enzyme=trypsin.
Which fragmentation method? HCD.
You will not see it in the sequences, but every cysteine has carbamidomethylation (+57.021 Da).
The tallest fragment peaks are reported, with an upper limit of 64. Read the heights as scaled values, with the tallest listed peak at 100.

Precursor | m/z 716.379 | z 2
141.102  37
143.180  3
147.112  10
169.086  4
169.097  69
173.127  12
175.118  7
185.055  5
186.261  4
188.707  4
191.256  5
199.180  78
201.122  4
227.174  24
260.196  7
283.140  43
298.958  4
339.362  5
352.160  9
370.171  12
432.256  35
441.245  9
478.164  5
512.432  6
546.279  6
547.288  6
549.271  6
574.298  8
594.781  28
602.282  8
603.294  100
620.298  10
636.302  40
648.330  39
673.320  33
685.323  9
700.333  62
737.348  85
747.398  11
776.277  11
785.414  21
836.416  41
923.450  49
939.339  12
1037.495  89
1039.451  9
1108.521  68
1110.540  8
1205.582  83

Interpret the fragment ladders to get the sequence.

The precursor's neutral mass is 1430.743 Da, given m/z 716.379 and charge 2+.

y series | from C-terminus | start H2O + H+ (19.018):
y1 147.112: +128.094 = K
y2 260.196: +113.084 = L/I
y4 549.271: +289.075 = a gap that may be C(+57.02) + E (this step gives no order)
y5 636.302: +87.031 = S
y6 737.348: +101.046 = T
y7 836.416: +99.068 = V
y8 923.450: +87.034 = S
y9 1037.495: +114.045 = N
y10 1108.521: +71.026 = A
y11 1205.582: +97.061 = P
MH+ minus the last y ion: 226.17 = a mass that would fit L/I + L/I

Result: <gap 226.17>PANSVTS<gap 289.075>LK, incomplete where a mass is shown. L is written for L/I.

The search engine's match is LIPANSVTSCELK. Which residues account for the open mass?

LI accounts for the 226.17 gap (calc. 226.168).
C(+57.02)E accounts for the 289.075 gap (calc. 289.073).
The whole peptide comes to 1430.744 Da, against 1430.743 measured.

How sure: 99%
Annotated peaks: 141.102 = int. PA-CO, 147.112 = y(1), 169.097 = int. PA, 173.127 = int. VT-CO, 199.180 = a(2), 201.122 = int. VT, 227.174 = b(2), 260.196 = y(2), 283.140 = int. PAN, 370.171 = int. PANS, 549.271 = y(4), 594.781 = y(11)-NH3++, 603.294 = y(11)++, 636.302 = y(5), 737.348 = y(6), 836.416 = y(7), 923.450 = y(8), 1037.495 = y(9), 1108.521 = y(10), 1205.582 = y(11)